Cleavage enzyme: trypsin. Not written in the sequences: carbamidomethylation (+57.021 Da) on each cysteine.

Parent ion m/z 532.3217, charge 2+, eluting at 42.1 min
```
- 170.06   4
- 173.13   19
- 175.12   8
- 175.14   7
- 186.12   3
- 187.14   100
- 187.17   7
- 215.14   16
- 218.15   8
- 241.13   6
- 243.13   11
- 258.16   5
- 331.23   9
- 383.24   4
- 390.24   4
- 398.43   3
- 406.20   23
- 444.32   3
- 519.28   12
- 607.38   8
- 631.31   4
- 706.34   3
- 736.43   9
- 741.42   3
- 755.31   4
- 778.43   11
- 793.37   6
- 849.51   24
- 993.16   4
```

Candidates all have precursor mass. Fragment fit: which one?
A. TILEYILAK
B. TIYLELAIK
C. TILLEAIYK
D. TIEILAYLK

Answer: A, TILEYILAK. Matched b and y ions per candidate: 7 for A, 4 for B, 3 for C and 3 for D.

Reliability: 0.99
Peak identities: 187.14 a2+; 215.14 b2+; 218.15 y2+; 243.13 int. LE; 331.23 y3+; 390.24 int. YIL; 406.20 int. LEY; 444.32 y4+; 519.28 int. ILEY; 607.38 y5+; 736.43 y6+; 849.51 y7+